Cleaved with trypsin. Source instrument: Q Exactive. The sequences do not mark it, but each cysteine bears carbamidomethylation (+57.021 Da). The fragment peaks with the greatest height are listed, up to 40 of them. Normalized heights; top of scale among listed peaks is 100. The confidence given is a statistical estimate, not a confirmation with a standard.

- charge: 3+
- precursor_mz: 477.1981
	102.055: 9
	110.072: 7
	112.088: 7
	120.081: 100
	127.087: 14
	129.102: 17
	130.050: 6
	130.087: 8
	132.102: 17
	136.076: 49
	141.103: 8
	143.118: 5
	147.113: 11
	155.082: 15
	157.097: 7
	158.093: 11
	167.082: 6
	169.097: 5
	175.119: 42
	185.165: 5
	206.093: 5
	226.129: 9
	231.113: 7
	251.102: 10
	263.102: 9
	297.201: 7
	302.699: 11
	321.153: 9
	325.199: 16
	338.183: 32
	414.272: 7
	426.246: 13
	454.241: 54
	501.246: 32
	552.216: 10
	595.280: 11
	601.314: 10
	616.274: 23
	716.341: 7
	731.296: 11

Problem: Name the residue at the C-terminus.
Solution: It is arginine (R).

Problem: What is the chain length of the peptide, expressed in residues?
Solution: 10 residues.

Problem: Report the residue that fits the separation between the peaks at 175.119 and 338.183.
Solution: The residue mass of tyrosine (Y) is 163.063, which matches the gap of 163.064.

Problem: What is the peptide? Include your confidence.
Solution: S(ph)RVEFDDYYR
Chance of being right: 0.99

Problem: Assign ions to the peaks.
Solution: 102.06: imm. E, 112.09: imm. R-NH3, 120.08: imm. F, 136.08: imm. Y, 158.09: y1-NH3, 175.12: y1, 226.13: b2-H3PO4, 263.10: internal FD, 321.15: y2-NH3, 325.20: b3-H3PO4, 338.18: y2, 454.24: b4-H3PO4, 501.25: y3, 552.22: b4, 601.31: b5-H3PO4, 616.27: y4, 716.34: b6-H3PO4, 731.30: y5

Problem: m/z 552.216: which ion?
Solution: The ion b4 gives the peak at m/z 552.216; it corresponds to the first 4 residues (SRVE), charge 1+.

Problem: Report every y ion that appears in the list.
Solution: y1, y2, y3, y4 and y5.

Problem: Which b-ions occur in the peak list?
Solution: b4.